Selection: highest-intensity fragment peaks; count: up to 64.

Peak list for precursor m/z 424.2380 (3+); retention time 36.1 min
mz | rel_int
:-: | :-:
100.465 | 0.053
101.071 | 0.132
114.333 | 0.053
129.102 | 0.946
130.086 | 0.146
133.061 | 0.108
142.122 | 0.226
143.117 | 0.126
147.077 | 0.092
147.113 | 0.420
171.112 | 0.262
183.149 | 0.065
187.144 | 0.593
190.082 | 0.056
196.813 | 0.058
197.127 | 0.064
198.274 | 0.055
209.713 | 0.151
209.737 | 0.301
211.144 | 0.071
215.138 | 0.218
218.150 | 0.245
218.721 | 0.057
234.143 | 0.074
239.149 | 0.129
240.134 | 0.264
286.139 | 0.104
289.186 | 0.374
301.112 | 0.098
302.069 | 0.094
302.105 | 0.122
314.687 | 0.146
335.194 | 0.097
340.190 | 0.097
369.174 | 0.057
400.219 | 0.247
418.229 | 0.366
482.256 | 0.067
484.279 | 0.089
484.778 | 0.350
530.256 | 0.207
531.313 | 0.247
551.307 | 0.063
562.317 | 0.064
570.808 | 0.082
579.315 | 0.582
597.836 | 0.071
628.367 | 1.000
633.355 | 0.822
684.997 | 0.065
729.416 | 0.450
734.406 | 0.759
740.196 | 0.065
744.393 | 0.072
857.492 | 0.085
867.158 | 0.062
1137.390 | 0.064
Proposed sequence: LGDQKTPLEAAK
Confidence in the match: almost certain
Chemical formula: C55H95N15O19
Calculated mass: 1269.6929 Da
Precursor error: -0.5 ppm
Explained intensity: 55%
Backbone bonds with an ion: 10 of 11
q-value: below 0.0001
Organism: Liquorilactobacillus hordei
Precursor neutral mass: 1269.692 Da
Stretches of unproven order: Q4-K5
Peak identities:
immonium Q: 101.071
y1-H2O: 129.102
y1-NH3: 130.086
a2: 143.117
y1: 147.113
b2: 171.112
int PL-CO: 183.149
int PL: 211.144
y2: 218.150
b3: 286.139
y3: 289.186
int GDQ: 301.112
y6²⁺: 314.687
int PLE: 340.190
y4-H2O: 400.219
y4: 418.229
y9-H2O²⁺: 484.279
y9-NH3²⁺: 484.778
y5: 531.313
y11²⁺: 579.315
y6: 628.367
y7: 729.416

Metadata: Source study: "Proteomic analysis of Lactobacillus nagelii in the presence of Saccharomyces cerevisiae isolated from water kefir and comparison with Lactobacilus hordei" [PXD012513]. Experimental condition: organism: Liquorilactobacillus hordei; strain: TMW 1.1822; material: whole culture cells; treatment: none (single culture); time: 10 hour; medium: water kefir medium. Proteins were digested with trypsin. The peptide ions were fragmented by HCD; the mass spectrometer was Q Exactive HF.